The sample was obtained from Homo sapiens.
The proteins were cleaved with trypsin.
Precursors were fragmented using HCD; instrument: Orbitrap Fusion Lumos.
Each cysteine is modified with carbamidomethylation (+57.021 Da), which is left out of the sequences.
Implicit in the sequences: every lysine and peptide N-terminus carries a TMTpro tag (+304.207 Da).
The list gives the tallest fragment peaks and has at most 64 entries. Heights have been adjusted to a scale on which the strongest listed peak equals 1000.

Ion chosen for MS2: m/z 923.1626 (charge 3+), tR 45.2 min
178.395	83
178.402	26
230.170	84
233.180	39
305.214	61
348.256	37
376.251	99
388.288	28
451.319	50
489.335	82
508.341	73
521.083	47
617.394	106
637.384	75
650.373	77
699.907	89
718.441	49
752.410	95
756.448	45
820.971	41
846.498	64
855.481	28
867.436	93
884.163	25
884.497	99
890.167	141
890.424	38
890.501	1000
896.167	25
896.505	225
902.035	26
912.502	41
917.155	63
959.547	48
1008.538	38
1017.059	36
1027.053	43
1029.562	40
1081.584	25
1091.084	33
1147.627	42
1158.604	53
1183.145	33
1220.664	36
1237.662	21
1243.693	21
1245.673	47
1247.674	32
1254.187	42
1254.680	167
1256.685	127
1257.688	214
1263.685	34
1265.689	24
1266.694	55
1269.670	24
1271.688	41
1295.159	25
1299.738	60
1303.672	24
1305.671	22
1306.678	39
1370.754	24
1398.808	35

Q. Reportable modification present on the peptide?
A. Yes, it has phosphorylation on S7.

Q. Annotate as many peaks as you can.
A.
y1 +K: 451.319
y2 +G: 508.341
y3 +E: 637.384
y4 +D: 752.410
y5 +D: 867.436
y6 +K: 1299.738
y6²⁺: 650.373
y7 +V: 1398.808
y7²⁺: 699.907
y8²⁺ +I: 756.448
y9²⁺ +E: 820.971
b1 +A: 376.251
b2 +L: 489.335
b3 +Q: 617.394
b4 +T: 718.441
b5 +Q: 846.498
b12²⁺: 1008.538
y10-H3PO4²⁺: 855.481
y11-H3PO4²⁺: 912.502
y13-H3PO4²⁺: 1027.053
y14-H3PO4²⁺: 1091.084
y15-H3PO4²⁺: 1147.627
b7-H3PO4: 1029.562
b8-H3PO4: 1158.604
b9-H3PO4: 1271.688
b10-H3PO4: 1370.754
b11-H3PO4²⁺: 902.035
b12-H3PO4²⁺: 959.547
b13-H3PO4²⁺: 1017.059
b14-H3PO4²⁺: 1081.584
a1: 348.256
precursor-H3PO4³⁺: 890.501
precursor-H2O³⁺: 917.155
tag ion: 305.214

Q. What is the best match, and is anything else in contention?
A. ALQTQNS(+79.97)EIVKDDEGK
Reliability: firm, 99%
Alternative assignments: none

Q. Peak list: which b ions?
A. b1, b2, b3, b4, b5 and b12.